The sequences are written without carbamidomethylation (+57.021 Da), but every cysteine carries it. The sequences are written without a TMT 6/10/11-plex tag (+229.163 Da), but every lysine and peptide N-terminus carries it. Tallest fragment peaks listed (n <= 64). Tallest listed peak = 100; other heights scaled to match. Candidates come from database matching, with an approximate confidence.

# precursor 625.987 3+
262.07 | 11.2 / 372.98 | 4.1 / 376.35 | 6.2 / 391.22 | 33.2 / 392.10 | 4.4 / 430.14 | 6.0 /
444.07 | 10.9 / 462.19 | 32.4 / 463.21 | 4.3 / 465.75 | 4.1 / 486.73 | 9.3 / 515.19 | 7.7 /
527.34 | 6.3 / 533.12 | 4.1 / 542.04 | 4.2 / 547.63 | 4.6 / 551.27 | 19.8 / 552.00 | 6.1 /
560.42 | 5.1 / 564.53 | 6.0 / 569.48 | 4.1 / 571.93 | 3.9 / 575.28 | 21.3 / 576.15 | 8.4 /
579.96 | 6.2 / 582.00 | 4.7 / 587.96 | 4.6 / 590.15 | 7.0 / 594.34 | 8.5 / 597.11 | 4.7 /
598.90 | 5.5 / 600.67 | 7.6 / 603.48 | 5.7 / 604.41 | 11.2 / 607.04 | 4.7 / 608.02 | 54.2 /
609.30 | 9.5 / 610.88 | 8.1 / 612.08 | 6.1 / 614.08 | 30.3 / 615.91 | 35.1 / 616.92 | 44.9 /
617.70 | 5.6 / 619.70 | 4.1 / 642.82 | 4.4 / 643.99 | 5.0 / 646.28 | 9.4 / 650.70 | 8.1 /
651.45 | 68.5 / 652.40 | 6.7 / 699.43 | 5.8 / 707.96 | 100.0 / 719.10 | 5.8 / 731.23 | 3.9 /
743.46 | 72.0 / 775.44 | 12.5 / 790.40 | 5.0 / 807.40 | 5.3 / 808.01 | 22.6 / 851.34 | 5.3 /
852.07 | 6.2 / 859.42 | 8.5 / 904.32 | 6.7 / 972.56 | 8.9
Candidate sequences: {"ADVSQELEEALAESR": "firm"}
Mods: only the fixed ones
Formula: C75[13C]4H131N20[15N]O31
Calculated monoisotopic mass: 1874.9424 Da
Share of listed intensity explained: 57%
Protein match: Solute carrier family 2 member 9 (Slc2a9, A0A8I6AVN8)
Protein positions: 268-282
Protein's organism: Rattus norvegicus
Residues the ladder does not order: A1-V3, S4-E6, S14-R15
Ions assigned: y2 262.07, y3 391.22, y4 462.19, y5 575.28, y6 646.28, y7 775.44, y8 904.32, b3 515.19, b6 859.42, b7 972.56, b7++ 486.73, b8++ 551.27, b9++ 615.91, b10++ 651.45, b11++ 707.96, b12++ 743.46, b13++ 808.01, y3 isotope 392.10, y4 isotope 463.21, y5 isotope 576.15

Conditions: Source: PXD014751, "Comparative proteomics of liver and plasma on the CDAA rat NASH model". The biological source of the sample is Rattus norvegicus. The sample: strain: Han Wistar (RjHan:WI); time: 12 weeks on diet; diet: CDAA and CSAA animals mixed in one TMT plex. Protein digestion was performed with trypsin. Precursors were fragmented using CID; instrument: Orbitrap Fusion Lumos. The fragment scans are low resolution (about ±0.5 m/z).